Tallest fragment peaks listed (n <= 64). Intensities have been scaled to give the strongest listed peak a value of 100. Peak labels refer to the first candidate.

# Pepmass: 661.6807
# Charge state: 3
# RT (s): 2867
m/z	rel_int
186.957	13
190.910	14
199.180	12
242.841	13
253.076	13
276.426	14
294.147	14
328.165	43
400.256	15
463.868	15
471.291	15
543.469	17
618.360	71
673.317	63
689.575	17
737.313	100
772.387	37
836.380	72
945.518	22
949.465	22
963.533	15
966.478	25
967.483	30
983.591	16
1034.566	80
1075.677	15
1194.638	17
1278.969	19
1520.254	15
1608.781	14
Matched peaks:
m/z 294.15: y2 +M[Oxidation]K
m/z 737.31: y6
m/z 836.38: y7 +V
m/z 949.47: y8 +I
m/z 400.26: b4
m/z 471.29: b5 +A
m/z 618.36: b6 +F
m/z 963.53: b9 +PFT
m/z 1034.57: b10 +A
m/z 673.32: y6-CH4SO
m/z 772.39: y7-CH4SO
m/z 945.52: b9-H2O
Candidates:
#1 KSALAFPFTAIVGQEEM[Oxidation]K (fairly confident)
Monoisotopic mass: 1982.0183 Da; Mass error: +1.0 ppm; Cleavages seen: 8 of 17; Order not fixed by the main ion series: K1-L4, P7-T9, G13-E16, M17-K18

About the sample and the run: The sample originates from Chlorobaculum tepidum TLS. Conditions of this sample: material: extracellular sulfur globules; time: 20 hours post incubation. The peptides result from digestion with trypsin. Fragmented using HCD.